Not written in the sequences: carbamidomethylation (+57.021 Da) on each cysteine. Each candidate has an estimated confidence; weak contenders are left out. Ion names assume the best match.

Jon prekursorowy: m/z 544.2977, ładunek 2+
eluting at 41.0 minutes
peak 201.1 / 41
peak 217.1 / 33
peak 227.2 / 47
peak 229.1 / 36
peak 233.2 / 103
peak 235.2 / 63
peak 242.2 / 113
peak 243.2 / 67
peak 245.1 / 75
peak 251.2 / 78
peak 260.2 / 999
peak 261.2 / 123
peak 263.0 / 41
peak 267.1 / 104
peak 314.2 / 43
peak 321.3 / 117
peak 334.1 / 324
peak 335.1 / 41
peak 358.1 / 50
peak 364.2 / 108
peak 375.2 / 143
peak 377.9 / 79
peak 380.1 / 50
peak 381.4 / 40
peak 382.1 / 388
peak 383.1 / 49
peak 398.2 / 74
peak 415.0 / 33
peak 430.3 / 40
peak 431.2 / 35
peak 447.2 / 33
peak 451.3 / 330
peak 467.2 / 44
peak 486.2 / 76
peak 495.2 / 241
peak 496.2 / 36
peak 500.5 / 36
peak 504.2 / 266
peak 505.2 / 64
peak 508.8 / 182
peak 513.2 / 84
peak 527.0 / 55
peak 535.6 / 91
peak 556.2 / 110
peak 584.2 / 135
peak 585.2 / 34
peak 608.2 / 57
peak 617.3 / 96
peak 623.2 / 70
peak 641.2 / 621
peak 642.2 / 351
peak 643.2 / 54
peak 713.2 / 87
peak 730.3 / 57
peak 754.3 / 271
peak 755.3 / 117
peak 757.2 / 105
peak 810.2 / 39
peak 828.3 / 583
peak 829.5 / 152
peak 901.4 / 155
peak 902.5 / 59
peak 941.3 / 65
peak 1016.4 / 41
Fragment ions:
mz,ion
504.2,y4
375.2,y3
584.2,b5
556.2,a5
617.3,y5
713.2,b6
486.2,y4-H2O
245.1,b2
505.2,y4 isotope
730.3,y6
585.2,b5 isotope
217.1,a2
Peptide: EDLLIEVEK
Conf.: strong, 90%
Molecular formula: C48H82N10O18
Calculated mass: 1086.5809 Da
Mass error: -0.0 ppm
Intensity explained: 14%
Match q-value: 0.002

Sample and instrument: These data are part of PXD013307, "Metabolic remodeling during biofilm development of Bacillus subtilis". Biological source: Bacillus subtilis subsp. subtilis NCIB 3610 = ATCC 6051 = DSM 10. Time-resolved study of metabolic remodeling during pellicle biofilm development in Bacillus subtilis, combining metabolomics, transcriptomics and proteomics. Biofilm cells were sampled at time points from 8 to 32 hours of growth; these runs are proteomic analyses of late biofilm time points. Sample conditions: strain: NCIB 3610; material: pellicle biofilm cells; time: 28 h. Protease for the digest: trypsin. The fragmentation method was HCD. Fragment tolerance: 0.5 m/z.